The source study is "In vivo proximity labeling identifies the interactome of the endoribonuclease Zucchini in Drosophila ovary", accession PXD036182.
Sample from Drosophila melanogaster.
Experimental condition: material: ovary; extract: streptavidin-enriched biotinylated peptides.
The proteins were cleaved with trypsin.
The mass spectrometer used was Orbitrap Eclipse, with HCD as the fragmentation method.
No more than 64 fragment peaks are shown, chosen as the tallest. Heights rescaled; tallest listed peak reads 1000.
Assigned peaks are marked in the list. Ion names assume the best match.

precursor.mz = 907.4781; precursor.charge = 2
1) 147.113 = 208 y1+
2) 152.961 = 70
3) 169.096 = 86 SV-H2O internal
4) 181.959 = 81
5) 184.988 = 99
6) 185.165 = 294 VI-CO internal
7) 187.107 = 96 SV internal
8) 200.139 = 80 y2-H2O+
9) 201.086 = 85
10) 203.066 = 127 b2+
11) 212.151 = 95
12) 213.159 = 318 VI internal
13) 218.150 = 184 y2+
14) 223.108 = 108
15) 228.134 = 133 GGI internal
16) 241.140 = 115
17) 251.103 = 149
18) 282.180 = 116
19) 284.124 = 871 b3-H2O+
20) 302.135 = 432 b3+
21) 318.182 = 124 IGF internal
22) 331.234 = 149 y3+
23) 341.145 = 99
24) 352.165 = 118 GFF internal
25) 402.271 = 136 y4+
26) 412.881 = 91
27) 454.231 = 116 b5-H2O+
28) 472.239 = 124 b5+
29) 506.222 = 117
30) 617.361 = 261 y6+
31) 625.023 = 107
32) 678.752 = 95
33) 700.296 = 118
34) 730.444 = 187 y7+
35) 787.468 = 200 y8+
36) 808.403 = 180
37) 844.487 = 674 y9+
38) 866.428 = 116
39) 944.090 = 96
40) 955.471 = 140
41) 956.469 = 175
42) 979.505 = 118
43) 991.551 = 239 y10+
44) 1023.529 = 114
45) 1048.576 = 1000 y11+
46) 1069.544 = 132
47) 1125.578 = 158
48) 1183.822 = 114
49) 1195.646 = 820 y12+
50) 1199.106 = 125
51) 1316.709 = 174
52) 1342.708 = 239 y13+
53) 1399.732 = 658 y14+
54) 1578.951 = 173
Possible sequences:
1. DSVIGFFGFGGISQAIAK 99%
Monoisotopic mass: 1812.9410 Da
Mass error: +0.3 ppm
Share of listed intensity explained: 70%
Observed mass: 1812.942 Da